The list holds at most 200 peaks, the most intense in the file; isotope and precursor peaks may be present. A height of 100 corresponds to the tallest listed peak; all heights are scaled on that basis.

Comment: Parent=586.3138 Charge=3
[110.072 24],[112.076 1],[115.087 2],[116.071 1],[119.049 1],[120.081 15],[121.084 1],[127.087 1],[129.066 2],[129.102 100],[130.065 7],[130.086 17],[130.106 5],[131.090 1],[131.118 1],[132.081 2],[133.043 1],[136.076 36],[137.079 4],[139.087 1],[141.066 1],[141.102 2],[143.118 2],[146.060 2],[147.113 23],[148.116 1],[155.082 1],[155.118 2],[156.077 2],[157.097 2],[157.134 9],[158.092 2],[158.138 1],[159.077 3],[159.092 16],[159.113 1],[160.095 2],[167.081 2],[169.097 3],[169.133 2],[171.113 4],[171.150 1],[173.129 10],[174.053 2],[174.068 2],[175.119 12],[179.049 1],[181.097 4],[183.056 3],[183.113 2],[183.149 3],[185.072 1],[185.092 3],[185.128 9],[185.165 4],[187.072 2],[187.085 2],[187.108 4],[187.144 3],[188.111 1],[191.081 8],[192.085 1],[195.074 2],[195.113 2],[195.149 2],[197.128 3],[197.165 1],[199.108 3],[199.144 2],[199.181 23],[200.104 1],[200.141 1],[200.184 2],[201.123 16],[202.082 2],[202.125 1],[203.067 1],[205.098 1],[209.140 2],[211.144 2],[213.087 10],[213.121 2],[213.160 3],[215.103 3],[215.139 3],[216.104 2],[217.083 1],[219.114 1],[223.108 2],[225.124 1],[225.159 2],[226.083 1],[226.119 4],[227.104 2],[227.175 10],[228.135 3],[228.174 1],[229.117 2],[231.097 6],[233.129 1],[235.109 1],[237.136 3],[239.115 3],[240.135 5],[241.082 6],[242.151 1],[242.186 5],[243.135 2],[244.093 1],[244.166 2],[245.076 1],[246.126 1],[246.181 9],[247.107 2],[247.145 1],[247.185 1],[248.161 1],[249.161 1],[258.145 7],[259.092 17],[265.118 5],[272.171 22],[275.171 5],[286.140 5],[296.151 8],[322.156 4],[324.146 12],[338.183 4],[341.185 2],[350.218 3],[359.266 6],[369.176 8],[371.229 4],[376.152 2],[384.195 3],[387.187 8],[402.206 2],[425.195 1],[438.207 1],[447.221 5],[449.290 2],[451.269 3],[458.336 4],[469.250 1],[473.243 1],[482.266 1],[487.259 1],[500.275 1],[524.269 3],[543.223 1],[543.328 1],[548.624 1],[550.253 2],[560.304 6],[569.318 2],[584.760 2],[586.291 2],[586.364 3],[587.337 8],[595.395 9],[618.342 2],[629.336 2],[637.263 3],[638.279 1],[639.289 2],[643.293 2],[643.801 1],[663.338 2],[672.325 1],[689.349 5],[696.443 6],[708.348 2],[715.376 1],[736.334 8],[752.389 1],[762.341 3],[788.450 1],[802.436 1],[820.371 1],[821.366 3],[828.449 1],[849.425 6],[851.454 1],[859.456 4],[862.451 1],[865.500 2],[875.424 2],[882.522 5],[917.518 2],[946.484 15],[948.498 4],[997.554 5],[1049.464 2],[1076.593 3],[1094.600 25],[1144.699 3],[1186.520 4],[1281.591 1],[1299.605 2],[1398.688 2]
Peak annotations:
mz,ion
110.072,immonium H
129.102,y1-H2O
130.086,y1-NH3
130.106,y1-H2O isotope
131.090,y1-NH3 isotope
136.076,immonium Y
137.079,immonium Y isotope
147.113,y1
148.116,y1 isotope
159.092,immonium W
160.095,immonium W isotope
225.159,b2-NH3
228.174,y2-H2O
242.186,b2
246.181,y2
247.185,y2 isotope
338.183,int. THV
350.218,int. HVI
359.266,y3
369.176,int. KEE-H2O
371.229,b3
376.152,int. YPD
387.187,int. KEE
425.195,int. WTH
438.207,b7^2
449.290,int. HVIV
451.269,int. THVI
458.336,y4
482.266,b4-H2O
500.275,b4
548.624,y13^3
550.253,int. KEEY
595.395,y5
629.336,y10^2
663.338,b5
696.443,y6
865.500,y7-NH3
875.424,b7
882.522,y7
997.554,y8
1076.593,y9-H2O
1094.600,y9
1281.591,b10-H2O
1299.605,b10
1398.688,b11
Best match: IKEEYPDWTHVIVK
Confidence in the match: 0.99
Error: -0.0 ppm; Share of listed intensity explained: 41%; Bonds covered: 13 of 13; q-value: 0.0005; Neutral mass: 1755.920 Da; Stretches of unproven order: none

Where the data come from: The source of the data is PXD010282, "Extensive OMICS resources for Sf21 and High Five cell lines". Organisms in this study: Spodoptera frugiperda and Trichoplusia ni. Conditions of this sample: strain: Sf21; material: cells; extract: tryptic peptides, high pH reversed-phase prefractionated; method: MaxQuant Andromeda peak list, HCD FTMS. For digestion, trypsin was used. The peak lists were processed by MaxQuant, which moves fragments of known charge to their 1+ m/z.